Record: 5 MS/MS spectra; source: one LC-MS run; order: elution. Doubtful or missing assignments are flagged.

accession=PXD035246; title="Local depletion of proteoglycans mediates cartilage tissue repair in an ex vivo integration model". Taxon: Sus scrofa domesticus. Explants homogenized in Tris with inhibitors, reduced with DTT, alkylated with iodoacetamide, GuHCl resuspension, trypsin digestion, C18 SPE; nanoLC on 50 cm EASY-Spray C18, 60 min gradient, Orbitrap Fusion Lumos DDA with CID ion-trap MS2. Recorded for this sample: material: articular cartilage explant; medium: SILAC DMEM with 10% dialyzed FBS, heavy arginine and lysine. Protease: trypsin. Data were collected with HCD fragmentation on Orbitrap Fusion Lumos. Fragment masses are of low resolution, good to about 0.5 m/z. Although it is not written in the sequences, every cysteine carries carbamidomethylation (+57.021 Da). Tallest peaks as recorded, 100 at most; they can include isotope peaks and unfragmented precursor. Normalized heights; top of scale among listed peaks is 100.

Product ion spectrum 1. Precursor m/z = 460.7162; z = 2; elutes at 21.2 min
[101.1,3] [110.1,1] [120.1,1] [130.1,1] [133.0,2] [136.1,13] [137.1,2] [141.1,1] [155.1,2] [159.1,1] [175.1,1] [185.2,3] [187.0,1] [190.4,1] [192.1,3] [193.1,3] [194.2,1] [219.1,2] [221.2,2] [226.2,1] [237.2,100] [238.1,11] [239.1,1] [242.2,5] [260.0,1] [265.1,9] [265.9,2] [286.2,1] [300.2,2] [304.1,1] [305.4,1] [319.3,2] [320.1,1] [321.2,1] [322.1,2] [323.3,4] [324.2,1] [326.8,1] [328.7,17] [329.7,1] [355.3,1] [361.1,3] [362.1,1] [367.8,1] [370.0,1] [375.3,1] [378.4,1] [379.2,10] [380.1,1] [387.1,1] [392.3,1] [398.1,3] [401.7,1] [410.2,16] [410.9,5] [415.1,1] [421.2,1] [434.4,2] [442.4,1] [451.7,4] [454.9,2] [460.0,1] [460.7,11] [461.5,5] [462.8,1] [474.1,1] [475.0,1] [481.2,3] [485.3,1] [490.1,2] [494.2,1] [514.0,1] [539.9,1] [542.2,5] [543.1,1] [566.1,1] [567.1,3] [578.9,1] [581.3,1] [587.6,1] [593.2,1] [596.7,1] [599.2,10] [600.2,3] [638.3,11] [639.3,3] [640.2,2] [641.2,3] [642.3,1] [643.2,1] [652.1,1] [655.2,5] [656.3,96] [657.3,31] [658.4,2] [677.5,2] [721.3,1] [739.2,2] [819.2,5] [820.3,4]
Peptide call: TYGGYHGR[Label:13C(6)15N(4)]
Match probability: 99%
Molecular formula: C34[13C]6H55N9[15N]4O12 | Backbone bonds with an ion: 5 of 7 | Organism: Sus scrofa | Measured neutral mass: 919.418 Da
Assigned peaks:
- imm. Y, 136.1
- y1, 185.2
- a2, 237.2
- y2, 242.2
- b2, 265.1
- y5^2, 300.2
- b3, 322.1
- y6^2, 328.7
- y3 or b4, 379.2
- y7^2, 410.2
- precursor-H2O^2, 451.7
- y5, 599.2
- y5 13C, 600.2
- y6-H2O, 638.3
- y6, 656.3
- y6 13C, 657.3
- y7, 819.2

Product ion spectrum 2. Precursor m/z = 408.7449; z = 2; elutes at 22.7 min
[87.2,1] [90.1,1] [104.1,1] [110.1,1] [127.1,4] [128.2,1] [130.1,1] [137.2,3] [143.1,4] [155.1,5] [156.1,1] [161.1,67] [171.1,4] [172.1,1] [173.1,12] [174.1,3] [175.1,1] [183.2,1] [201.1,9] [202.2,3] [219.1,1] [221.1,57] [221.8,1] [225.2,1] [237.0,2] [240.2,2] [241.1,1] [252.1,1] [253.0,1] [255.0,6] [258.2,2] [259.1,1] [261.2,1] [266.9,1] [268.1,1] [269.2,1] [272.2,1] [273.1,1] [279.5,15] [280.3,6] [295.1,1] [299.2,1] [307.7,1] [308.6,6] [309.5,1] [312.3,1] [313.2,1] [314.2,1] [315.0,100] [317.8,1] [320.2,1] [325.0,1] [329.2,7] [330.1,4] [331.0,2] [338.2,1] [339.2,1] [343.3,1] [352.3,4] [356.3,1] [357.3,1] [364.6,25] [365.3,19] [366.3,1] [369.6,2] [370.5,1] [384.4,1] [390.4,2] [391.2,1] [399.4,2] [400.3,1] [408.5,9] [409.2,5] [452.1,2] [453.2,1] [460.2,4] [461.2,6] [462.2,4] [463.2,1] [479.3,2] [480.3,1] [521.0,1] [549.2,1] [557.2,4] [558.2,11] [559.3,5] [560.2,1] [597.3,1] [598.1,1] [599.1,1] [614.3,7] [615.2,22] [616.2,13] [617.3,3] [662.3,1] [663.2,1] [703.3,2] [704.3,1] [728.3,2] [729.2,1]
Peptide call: LSHNPLK[Label:13C(6)15N(2)]
Match probability: 90%
Molecular formula: C30[13C]6H61N9[15N]2O10 | Backbone bonds with an ion: 4 of 6 | Measured neutral mass: 815.475 Da
Assigned peaks:
- y1-H2O, 137.2
- y1, 155.1
- a2, 173.1
- b2, 201.1
- y6^2, 352.3
- y3, 365.3
- y3 13C, 366.3
- b4, 452.1
- b4 13C, 453.2
- y6, 703.3
- y6 13C, 704.3

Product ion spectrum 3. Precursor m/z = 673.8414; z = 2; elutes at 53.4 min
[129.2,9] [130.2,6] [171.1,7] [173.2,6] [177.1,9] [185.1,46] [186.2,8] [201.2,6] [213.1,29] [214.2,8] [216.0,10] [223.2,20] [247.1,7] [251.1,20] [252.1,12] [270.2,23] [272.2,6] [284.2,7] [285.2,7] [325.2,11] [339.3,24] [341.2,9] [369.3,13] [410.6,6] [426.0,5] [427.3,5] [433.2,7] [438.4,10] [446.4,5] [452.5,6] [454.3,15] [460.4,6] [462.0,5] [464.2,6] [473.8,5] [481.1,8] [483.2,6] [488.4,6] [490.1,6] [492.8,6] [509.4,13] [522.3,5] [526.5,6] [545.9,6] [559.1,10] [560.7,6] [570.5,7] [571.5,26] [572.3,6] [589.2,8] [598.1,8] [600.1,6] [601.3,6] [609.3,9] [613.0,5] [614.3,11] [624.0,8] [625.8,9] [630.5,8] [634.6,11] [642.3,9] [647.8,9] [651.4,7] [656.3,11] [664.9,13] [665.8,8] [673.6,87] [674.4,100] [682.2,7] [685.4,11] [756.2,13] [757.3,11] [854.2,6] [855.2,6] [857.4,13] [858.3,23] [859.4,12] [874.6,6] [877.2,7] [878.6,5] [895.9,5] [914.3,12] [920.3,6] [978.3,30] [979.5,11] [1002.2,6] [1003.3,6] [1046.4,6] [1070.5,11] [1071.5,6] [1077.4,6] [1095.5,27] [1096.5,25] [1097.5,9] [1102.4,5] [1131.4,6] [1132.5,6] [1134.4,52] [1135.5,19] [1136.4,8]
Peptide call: VLGVTEM[Oxidation]FDPSK[Label:13C(6)15N(2)]
Match probability: 99%
Molecular formula: C53[13C]6H95N11[15N]2O20S | Backbone bonds with an ion: 6 of 11 | Measured neutral mass: 1345.668 Da
Assigned peaks:
- a2, 185.1
- b2, 213.1
- b3, 270.2
- y3, 339.3
- a4, 341.2
- b4, 369.3
- y4, 454.3
- precursor-H2O^2, 664.9
- y7, 877.2
- y8, 978.3
- y8 13C, 979.5
- y9, 1077.4
- y10, 1134.4
- y10 13C, 1135.5

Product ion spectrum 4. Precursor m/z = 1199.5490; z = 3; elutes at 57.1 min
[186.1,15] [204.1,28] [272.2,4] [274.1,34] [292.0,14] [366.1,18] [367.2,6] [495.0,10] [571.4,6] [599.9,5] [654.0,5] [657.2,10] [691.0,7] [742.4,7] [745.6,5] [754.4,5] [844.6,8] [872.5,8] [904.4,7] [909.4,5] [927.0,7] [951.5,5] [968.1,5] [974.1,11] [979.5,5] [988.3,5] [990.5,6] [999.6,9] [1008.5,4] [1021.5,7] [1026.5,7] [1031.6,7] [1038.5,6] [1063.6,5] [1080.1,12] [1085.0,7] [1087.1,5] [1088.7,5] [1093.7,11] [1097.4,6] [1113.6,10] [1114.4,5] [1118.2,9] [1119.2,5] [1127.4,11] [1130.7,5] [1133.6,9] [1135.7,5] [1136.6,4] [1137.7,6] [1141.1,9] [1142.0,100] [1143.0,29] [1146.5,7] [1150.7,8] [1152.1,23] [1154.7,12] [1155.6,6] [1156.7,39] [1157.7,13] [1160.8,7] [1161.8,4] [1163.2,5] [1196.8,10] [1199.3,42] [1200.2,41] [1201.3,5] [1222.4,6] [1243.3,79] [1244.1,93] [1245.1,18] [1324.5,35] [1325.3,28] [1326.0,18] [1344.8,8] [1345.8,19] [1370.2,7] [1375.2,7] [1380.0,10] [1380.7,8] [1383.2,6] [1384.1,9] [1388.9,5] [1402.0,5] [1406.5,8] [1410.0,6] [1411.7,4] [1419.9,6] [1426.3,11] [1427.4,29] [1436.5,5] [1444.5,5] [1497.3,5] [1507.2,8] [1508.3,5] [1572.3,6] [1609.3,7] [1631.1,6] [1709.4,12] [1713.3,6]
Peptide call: no reliable match
Measured neutral mass: 3595.625 Da

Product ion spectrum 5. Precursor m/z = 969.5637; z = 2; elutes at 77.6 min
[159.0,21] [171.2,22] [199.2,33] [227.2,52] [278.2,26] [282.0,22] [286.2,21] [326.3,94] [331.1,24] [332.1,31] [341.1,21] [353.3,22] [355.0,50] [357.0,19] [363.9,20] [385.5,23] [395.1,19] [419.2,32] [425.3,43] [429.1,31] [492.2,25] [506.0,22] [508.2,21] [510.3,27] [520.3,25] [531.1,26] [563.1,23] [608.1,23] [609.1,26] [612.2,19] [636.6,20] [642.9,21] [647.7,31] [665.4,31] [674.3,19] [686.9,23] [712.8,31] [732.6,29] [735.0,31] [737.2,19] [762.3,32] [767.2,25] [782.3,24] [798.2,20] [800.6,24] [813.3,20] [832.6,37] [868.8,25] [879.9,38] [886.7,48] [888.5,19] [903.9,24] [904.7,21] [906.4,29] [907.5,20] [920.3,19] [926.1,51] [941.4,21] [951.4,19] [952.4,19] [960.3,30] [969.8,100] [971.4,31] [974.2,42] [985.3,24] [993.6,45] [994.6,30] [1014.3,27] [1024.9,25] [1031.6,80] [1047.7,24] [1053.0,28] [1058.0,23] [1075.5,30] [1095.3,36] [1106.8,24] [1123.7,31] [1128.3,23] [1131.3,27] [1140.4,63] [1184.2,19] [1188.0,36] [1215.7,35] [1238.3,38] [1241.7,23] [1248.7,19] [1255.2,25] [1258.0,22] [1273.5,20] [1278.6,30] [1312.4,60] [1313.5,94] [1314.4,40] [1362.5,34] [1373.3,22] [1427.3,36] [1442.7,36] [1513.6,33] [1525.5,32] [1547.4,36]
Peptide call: LLVVSNPVDILTYVAWK[Label:13C(6)15N(2)]
Match probability: 99%
Molecular formula: C87[13C]6H148N18[15N]2O24 | Backbone bonds with an ion: 7 of 16 | Measured neutral mass: 1937.113 Da
Assigned peaks:
- imm. W, 159.0
- a2, 199.2
- b2, 227.2
- b3, 326.3
- y2, 341.1
- b4, 425.3
- y5, 674.3
- y7, 888.5
- precursor-H2O^2, 960.3
- y10, 1215.7